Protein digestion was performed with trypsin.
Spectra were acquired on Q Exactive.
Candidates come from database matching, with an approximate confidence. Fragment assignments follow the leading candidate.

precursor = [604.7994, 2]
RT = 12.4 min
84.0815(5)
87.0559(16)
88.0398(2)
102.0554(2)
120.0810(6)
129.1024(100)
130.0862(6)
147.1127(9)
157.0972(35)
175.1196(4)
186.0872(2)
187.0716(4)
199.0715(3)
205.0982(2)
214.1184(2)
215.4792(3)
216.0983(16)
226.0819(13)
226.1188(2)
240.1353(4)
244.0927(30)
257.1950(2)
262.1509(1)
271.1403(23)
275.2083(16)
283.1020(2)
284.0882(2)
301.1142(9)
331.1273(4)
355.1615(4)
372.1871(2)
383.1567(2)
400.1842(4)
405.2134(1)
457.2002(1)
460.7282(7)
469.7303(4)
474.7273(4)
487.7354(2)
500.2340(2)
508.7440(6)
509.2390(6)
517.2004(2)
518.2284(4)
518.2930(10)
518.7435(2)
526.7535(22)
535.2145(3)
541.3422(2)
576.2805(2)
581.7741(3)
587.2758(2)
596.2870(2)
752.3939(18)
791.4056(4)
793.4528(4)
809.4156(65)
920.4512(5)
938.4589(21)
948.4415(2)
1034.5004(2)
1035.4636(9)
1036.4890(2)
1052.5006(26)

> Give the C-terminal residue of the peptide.
That is lysine (K).

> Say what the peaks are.
y1 +K 147.1127
y2 +K 275.2083
y5 +GGE 518.2930
y7 +FS 752.3939
y8 +G 809.4156
y8^2 405.2134
y9 +E 938.4589
y9^2 469.7303
y10 +N 1052.5006
y10^2 526.7535
b2 +GV 157.0972
b3 +N 271.1403
b4 +E 400.1842
b5 +G 457.2002
y1-17 130.0862
y2-18 257.1950
y8-18 791.4056
y9-18 920.4512
y9-18^2 460.7282
b4-17 383.1567
a2 129.1024
a4 372.1871
precursor-17^2 596.2870
internal EG 187.0716
internal GF 205.0982
internal VN 214.1184
internal NE-28 216.0983
internal NE-18 226.0819
internal NE 244.0927
internal NEG-18 283.1020
internal NEG 301.1142
internal SGGE 331.1273
imm. K-17 84.0815
imm. N 87.0559
imm. E 102.0554
imm. F 120.0810

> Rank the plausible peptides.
{"GVNEGFSGGEKK": "99%"}

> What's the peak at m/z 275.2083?
Identity of m/z 275.2083: y2 - the last 2 residues (KK), charge 1+.